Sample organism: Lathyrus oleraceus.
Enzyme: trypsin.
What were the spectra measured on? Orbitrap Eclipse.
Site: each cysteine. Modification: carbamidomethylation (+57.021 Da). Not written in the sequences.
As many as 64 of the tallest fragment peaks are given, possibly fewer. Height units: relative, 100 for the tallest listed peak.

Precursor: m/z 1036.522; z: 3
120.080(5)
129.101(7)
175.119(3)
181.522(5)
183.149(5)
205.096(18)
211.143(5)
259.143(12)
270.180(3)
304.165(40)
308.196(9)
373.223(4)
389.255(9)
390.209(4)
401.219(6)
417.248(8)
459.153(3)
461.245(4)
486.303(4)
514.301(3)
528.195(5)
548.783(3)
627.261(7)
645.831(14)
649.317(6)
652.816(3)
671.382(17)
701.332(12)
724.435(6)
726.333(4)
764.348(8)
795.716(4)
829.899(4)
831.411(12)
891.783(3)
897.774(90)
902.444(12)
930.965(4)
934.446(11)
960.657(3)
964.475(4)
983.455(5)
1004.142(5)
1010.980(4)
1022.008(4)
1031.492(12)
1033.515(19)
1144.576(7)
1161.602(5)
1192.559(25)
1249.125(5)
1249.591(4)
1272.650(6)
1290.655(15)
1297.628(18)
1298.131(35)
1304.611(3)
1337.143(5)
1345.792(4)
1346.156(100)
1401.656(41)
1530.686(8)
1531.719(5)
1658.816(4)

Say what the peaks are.
175.119	y(1) +R
390.209	y(3) +SQ
461.245	y(4) +A
671.382	y(6) +PI
831.411	y(7) +C
902.444	y(8) +A
1031.492	y(9) +E
1144.576	y(10) +L
1304.611	y(11) +C
1401.656	y(12) +P
701.332	y(12)++
1530.686	y(13) +E
829.899	y(14)++ +K
1022.008	y(18)++
1192.559	y(21)++ +PED
1297.628	y(23)++ +PL
1346.156	y(24)++ +P
205.096	b(2) +FG
304.165	b(3) +V
417.248	b(4) +L
514.301	b(5) +P
724.435	b(7) +PL
1337.143	y(24)-H2O++
389.255	a(4)
486.303	a(5)
183.149	LP-CO internal
211.143	LP internal
270.180	GVL internal
308.196	LPP internal
528.195	PEDDA internal
627.261	PEDDAV internal
649.317	PPLPED internal
120.080	immonium F
1298.131	y(23)++ 13C

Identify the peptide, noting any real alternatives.
1. FGVLPPLPEDDAVVKEPCLEACPIASQR, high, 99%

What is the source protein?
Beta-carotene isomerase D27-like C-terminal domain-containing protein (KIW84_064394, A0A9D4WCL2, Pisum sativum), residues 219 to 246.

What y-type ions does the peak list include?
y1, y3, y4, y6, y7, y8, y9, y10, y11, y12, y13, y14, y18, y21, y23 and y24.

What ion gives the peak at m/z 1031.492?
The peak at m/z 1031.492 belongs to y(9), i.e. the last 9 residues (EACPIASQR), charge 1+.

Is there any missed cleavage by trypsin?
Yes: after K15 (1 in all).